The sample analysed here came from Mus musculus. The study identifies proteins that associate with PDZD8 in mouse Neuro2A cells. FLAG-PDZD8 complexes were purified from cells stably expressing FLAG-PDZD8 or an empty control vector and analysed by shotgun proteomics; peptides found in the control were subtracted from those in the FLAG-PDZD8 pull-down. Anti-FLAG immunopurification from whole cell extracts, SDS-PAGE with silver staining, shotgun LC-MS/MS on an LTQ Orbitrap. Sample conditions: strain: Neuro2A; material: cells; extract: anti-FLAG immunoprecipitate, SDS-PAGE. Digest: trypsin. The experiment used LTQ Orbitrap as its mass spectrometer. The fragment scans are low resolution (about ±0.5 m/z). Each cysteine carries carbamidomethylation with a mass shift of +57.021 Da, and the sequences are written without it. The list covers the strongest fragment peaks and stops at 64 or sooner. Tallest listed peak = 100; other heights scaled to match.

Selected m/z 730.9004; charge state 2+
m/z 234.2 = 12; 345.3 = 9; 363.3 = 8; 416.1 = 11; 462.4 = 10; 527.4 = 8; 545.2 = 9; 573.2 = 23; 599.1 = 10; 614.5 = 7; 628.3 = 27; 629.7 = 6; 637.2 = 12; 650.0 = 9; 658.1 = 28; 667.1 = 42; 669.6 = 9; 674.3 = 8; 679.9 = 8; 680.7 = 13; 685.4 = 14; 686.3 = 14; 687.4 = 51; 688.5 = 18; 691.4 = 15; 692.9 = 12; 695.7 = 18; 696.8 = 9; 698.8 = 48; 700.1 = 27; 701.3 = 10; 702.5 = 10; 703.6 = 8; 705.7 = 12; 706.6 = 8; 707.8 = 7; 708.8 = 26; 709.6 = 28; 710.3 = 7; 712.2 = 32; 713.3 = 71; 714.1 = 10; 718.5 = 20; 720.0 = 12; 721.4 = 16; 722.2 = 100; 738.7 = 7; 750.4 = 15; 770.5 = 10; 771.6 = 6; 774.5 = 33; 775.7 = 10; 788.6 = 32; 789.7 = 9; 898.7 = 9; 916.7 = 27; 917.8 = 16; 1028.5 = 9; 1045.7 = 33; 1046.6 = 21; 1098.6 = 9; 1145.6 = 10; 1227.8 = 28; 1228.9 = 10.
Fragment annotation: 234.2 y2+, 363.3 y3+, 462.4 y4+, 687.4 y6+, 788.6 y7+, 916.7 y8+, 1045.7 y9+, 637.2 y11++, 680.7 y12++, 545.2 b5+, 774.5 b7+, 1098.6 b10+, 1227.8 b11+, 614.5 b11++, 658.1 b12++, 345.3 y3-H2O+, 770.5 y7-H2O+, 527.4 b5-H2O+, 722.2 p-H2O++, 688.5 y6+ 13C, 771.6 y7-H2O+ 13C, 789.7 y7+ 13C, 917.8 y8+ 13C, 1046.6 y9+ 13C, 1228.9 b11+ 13C
Sequence: TSQVEKTPKVESK (confident, 99%)
PTMs: none
Formula: C62H109N17O23
Calculated mass: 1459.7882 Da
Precursor mass error: -1.4 ppm
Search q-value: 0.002
Source protein: Microtubule-associated protein 1B (Map1b, P14873)
Protein positions: 571-583
Observed mass: 1459.786 Da